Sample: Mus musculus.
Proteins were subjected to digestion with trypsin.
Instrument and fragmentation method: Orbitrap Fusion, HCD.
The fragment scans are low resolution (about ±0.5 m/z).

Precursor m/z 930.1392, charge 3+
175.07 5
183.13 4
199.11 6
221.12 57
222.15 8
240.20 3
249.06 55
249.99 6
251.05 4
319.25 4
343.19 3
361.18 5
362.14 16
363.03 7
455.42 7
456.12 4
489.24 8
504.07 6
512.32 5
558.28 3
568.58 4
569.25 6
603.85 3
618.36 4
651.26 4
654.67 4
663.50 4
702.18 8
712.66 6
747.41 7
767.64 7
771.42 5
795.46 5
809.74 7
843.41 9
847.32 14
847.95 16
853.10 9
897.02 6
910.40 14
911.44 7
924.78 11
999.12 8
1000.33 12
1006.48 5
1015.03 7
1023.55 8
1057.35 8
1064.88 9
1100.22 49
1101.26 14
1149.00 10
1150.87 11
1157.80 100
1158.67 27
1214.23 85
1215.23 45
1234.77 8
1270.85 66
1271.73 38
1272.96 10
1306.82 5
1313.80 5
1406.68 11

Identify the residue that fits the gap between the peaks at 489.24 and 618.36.
With a residue mass of 129.04, glutamate (E) matches the gap of 129.12.

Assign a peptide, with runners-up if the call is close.
  TFLLDSDYERIELGLLYEEKGER	very strong, 99%

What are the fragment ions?
- 175.07: y1+
- 221.12: a2+
- 249.06: b2+
- 343.19: y3-H2O+
- 361.18: y3+
- 362.14: b3+
- 489.24: y4+
- 512.32: y8++
- 618.36: y5+
- 747.41: y6+
- 853.10: y14++
- 910.40: y7+
- 911.44: y7+ M+1
- 999.12: y16++
- 1006.48: y8-NH3+
- 1023.55: y8+
- 1100.22: y18++
- 1149.00: y19-NH3++ or y19-H2O++
- 1150.87: b19++
- 1157.80: y19++
- 1214.23: y20++
- 1270.85: y21++
- 1306.82: y11+

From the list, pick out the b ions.
b2, b3 and b19.

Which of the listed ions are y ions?
y1, y3, y4, y5, y6, y7, y8, y11, y14, y16, y18, y19, y20 and y21.